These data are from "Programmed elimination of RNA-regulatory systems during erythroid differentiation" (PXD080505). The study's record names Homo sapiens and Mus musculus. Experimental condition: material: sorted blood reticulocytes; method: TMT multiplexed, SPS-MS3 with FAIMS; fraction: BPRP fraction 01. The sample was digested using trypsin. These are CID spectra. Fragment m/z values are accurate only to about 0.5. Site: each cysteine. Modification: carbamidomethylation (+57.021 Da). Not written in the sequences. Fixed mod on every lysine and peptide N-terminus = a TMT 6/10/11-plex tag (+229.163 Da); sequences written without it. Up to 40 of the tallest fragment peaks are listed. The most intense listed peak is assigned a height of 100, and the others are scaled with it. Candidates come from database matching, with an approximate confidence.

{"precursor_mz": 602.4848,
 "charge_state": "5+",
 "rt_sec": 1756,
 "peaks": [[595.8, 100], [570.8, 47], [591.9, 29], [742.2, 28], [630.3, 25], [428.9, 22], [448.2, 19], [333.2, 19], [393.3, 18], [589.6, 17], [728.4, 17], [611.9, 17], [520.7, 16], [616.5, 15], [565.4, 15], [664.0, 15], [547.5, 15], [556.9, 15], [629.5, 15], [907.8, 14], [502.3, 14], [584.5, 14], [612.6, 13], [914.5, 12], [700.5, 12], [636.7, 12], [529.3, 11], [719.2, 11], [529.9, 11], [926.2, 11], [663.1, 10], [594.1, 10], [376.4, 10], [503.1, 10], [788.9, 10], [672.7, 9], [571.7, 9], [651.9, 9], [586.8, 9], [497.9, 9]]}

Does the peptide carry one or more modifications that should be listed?
No, none to report.

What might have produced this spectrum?
LTQFHFHWGNSNDHGSEHTVDGTR 99%

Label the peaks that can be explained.
333.2 y3
428.9 b5^2+
448.2 y4
529.9 y10^2+
547.5 y5
570.8 b7^2+
630.3 y6-18
907.8 b13^2+
914.5 y8

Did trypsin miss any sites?
None present.

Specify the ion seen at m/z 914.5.
The signal at m/z 914.5 corresponds to y8, namely the last 8 residues (EHTVDGTR), charge 1+.